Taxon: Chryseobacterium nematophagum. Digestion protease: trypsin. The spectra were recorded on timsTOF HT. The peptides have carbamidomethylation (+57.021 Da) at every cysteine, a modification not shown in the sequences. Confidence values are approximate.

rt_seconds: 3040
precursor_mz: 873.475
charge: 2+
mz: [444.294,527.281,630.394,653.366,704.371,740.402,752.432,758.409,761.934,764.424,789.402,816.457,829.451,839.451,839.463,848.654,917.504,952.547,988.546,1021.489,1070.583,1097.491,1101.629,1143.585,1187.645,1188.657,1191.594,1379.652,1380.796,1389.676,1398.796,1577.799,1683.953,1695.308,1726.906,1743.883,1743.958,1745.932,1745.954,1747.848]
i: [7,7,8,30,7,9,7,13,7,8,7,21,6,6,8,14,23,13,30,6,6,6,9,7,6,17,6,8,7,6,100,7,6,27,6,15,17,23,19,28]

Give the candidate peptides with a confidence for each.
AFEPISLATGESVGIVR, 99%

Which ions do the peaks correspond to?
y14 at 1398.796; y10 at 988.546; y9 at 917.504; y8 at 816.457; parent at 1745.954; y12 at 1188.657; b7 at 758.409; y11 at 1101.629; b7-H2O at 740.402; y6 at 630.394; y15++ at 764.424; y4 at 444.294; y14-H2O at 1380.796; b8 at 829.451

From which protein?
Pectate lyase (pelA, A0A3M7L8R8), residues 208 to 224.

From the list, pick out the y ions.
y4, y6, y8, y9, y10, y11, y12, y14 and y15.